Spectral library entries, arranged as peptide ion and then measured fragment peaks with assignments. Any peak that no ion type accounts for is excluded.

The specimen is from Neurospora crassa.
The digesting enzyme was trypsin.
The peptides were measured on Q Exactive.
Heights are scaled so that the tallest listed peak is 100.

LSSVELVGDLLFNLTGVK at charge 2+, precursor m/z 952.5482
120.081 / 67 <imm F>
129.103 / 46 <y1-H2O>
130.087 / 13 <y1-NH3>
147.113 / 43 <y1>
159.113 / 32 <int(SV-CO)>
173.129 / 29 <a2>
183.113 / 29 <b2-H2O>
185.165 / 15 <int(LV-CO)>
187.108 / 16 <int(SV)>
197.130 / 13 <int(LT-H2O)>
199.181 / 14 <int(LL-CO)>
200.140 / 26 <int(NL-CO)>
201.124 / 44 <b2>
213.161 / 15 <int(LV)>
215.140 / 29 <int(LT)>
225.125 / 14 <int(EL-H2O)>
227.175 / 13 <int(LL)>
228.135 / 28 <int(NL)>
229.119 / 41 <int(VE)>
243.135 / 42 <int(EL)>
270.145 / 73 <b3-H2O>
270.180 / 11 <int(LVG)>
286.140 / 14 <int(GDL)>
298.141 / 16 <int(SVE-H2O)>
303.203 / 35 <y3>
316.151 / 33 <int(SVE)>
324.193 / 13 <int(VEL-H2O)>
342.204 / 53 <int(VEL)>
369.212 / 31 <b4-H2O>
399.226 / 22 <int(ELVG)>
403.183 / 39 <int(SSVE)>
404.253 / 71 <y4>
429.234 / 25 <int(SVEL)>
498.255 / 35 <b5-H2O>
516.266 / 37 <b5>
517.333 / 27 <y5>
611.341 / 16 <b6-H2O>
629.348 / 11 <b6>
631.380 / 52 <y6>
778.448 / 50 <y7>
891.530 / 13 <y8>
1004.614 / 28 <y9>
1119.629 / 26 <y10>
1176.669 / 100 <y11>
1275.710 / 32 <y12>
1388.802 / 23 <y13>
Certainty: 0.90

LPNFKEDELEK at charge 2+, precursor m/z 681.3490
102.055 / 10 <imm E>
120.081 / 26 <imm F>
129.103 / 100 <y1-H2O>
130.087 / 50 <y1-NH3>
147.113 / 65 <y1>
183.150 / 30 <a2>
184.109 / 11 <int(PN-CO)>
211.145 / 26 <b2>
212.104 / 60 <int(PN)>
258.145 / 41 <y2-H2O>
276.156 / 16 <y2>
307.177 / 5 <b3-H2O>
325.187 / 16 <b3>
359.173 / 21 <int(PNF)>
389.240 / 16 <y3>
487.268 / 6 <int(PNFK)>
500.272 / 5 <y4-H2O>
518.285 / 19 <y4>
576.285 / 13 <y9++>
615.299 / 5 <y5-H2O>
616.305 / 19 <y10-NH3++>
624.810 / 48 <y10++>
633.307 / 16 <y5>
744.340 / 18 <y6-H2O>
762.350 / 37 <y6>
890.446 / 41 <y7>
973.454 / 17 <b8>
1037.515 / 29 <y8>
1134.524 / 10 <y9-NH3>
1151.556 / 21 <y9>
1248.619 / 5 <y10>
Certainty: 0.99